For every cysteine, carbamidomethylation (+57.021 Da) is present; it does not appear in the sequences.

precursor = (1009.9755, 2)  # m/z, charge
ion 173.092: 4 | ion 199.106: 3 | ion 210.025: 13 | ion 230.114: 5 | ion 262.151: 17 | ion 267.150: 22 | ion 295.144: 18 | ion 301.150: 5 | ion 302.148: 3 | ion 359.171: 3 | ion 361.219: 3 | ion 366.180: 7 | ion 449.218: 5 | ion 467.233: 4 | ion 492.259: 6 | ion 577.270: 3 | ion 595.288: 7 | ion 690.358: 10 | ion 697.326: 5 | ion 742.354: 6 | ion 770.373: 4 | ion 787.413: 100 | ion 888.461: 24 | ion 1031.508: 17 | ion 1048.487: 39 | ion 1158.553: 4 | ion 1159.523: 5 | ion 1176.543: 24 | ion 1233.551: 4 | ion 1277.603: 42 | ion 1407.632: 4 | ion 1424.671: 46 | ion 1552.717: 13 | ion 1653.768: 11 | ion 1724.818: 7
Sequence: FFATQFTQCTPPTMVSR
Assignment confidence: almost certain, 99%
Formula: C90H135N23O26S2
Calculated mass: 2017.9390 Da
Error: -1.3 ppm
Share of listed intensity explained: 90%
Backbone bonds with an ion: 13 of 16
Source protein: Glutathione synthetase (gshB, Q9I697)
Location: 127-143
Observed mass: 2017.936 Da
Order taken from the database: P12-T13, S16-R17
Peak annotations: 173.09 (internal AT); 199.11 (internal TP); 230.11 (internal TQ); 262.15 (y2+); 267.15 (a2+); 295.14 (b2+); 301.15 (internal ATQ); 361.22 (y3+); 366.18 (b3+); 449.22 (b4-H2O+); 467.23 (b4+); 492.26 (y4+); 577.27 (b5-H2O+); 595.29 (b5+); 690.36 (y6+); 742.35 (b6+); 787.41 (y7+); 888.46 (y8+); 1048.49 (y9+); 1158.55 (y10-H2O+); 1159.52 (y10-NH3+); 1176.54 (y10+); 1277.60 (y11+); 1407.63 (y12-NH3+); 1424.67 (y12+); 1552.72 (y13+); 1653.77 (y14+); 1724.82 (y15+)

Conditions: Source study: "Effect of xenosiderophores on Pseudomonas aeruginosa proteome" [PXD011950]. The sample was prepared from Pseudomonas aeruginosa PAO1. Sample conditions: strain: PAO1; material: cell lysate; medium: iron-starvation medium. The enzyme used for digestion was trypsin. Instrument for these spectra: Q Exactive.